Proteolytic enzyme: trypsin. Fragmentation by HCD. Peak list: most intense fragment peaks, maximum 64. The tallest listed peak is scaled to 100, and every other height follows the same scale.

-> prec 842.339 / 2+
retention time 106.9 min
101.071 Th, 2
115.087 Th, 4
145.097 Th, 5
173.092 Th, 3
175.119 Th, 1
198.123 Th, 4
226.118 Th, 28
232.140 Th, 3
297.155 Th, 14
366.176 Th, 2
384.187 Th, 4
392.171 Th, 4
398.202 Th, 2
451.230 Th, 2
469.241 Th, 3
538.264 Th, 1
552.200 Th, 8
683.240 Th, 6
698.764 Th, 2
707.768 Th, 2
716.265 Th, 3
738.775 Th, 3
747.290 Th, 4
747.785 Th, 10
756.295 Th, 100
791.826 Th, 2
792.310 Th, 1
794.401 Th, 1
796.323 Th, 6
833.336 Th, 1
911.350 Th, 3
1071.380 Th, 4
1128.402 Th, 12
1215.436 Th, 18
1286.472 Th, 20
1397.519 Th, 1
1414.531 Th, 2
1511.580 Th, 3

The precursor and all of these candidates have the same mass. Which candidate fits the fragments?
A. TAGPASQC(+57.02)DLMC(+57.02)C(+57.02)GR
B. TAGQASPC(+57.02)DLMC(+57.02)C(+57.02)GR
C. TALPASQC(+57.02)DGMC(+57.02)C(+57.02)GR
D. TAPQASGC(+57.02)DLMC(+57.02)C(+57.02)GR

Select D (TAPQASGC(+57.02)DLMC(+57.02)C(+57.02)GR). b and y ions matched in the spectrum: 14 for A, 12 for B, 9 for C and 18 for D.

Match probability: 99%
What each peak is: y1 (175.119), y2 (232.140), y3 (392.171), y4 (552.200), y5 (683.240), y6 (796.323), y7 (911.350), y8 (1071.380), y9 (1128.402), y10 (1215.436), y11 (1286.472), y12 (1414.531), y12^2 (707.768), y13 (1511.580), y13^2 (756.295), b2 (173.092), b4 (398.202), b5 (469.241), y12-18^2 (698.764), y13-18^2 (747.290), y13-17^2 (747.785), b5-18 (451.230), b6-18 (538.264), a2 (145.097), parent-18^2 (833.336), internal PQ-28 (198.123), internal PQ (226.118), internal APQ (297.155), internal PQAS (384.187), imm(Q) (101.071)